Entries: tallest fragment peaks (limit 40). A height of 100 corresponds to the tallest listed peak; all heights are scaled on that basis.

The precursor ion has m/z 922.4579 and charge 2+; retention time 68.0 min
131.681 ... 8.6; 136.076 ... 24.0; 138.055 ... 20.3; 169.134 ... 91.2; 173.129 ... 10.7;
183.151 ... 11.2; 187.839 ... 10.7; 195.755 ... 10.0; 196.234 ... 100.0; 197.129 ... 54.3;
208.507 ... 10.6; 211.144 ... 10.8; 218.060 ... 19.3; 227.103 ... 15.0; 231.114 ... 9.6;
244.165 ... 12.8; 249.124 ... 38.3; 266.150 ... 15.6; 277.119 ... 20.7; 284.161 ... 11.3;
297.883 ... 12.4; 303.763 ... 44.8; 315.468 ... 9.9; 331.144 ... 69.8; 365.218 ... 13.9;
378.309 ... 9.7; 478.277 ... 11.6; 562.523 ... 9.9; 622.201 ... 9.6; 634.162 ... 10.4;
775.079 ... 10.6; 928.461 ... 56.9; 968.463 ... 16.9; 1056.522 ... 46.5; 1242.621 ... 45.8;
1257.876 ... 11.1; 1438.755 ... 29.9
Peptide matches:
  FEEPVSVQGPGTFFFR (fairly high)
Mods: none; Chemical formula: C88H122N20O24; Calculated mass: 1842.8941 Da; Precursor error: +3.9 ppm; Cleavages seen: 5 of 15; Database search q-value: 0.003; Protein's organism: Equus caballus
Peak annotations: a2 (249.124); int(PVS-H2O) (266.150); b2 (277.119); int(PVS) (284.161); y8 (928.461); y9 (1056.522); y11 (1242.621); y13 (1438.755)

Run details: Species sampled: Equus caballus. Sample conditions: material: dental pulp of cheek tooth; extract: guanidine hydrochloride extract. Protease for the digest: trypsin. Acquisition instrument: Q Exactive HF.